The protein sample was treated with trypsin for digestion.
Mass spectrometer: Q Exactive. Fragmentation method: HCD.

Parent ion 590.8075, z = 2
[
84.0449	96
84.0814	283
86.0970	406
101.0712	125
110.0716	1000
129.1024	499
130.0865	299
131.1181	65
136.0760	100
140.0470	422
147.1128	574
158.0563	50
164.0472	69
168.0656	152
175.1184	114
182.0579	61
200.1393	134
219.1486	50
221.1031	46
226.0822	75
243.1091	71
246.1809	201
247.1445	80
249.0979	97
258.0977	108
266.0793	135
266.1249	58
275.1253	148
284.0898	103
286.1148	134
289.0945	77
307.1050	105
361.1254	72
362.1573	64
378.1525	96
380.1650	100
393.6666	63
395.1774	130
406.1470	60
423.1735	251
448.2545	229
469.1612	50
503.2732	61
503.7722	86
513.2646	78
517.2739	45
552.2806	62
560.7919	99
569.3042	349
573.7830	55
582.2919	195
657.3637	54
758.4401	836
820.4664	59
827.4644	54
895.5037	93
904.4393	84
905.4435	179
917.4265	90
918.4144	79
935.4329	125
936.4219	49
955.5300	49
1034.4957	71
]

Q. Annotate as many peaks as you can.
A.
- y1, 147.1128
- y2, 246.1809
- y7, 758.4401
- y8, 895.5037
- y8^2, 448.2545
- b1, 158.0563
- b2, 286.1148
- b3, 423.1735
- b8, 935.4329
- b9, 1034.4957
- y1-H2O, 129.1024
- y1-NH3, 130.0865
- y9-H2O^2, 503.2732
- y9-NH3^2, 503.7722
- b3-NH3, 406.1470
- b8-H2O, 917.4265
- b8-NH3, 918.4144
- a3, 395.1774
- p-NH3^2, 582.2919
- QH internal, 266.1249
- PNTSL internal, 513.2646
- immonium Q-NH3, 84.0449
- immonium K-NH3, 84.0814
- immonium L/I, 86.0970
- immonium Q, 101.0712
- immonium H, 110.0716

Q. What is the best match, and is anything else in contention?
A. {"(carb)-NQHPNTSLVK": "85%"}

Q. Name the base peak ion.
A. You are looking at immonium H at m/z 110.0716, which corresponds to the immonium ion of histidine.

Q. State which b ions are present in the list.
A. b1, b2, b3, b8 and b9.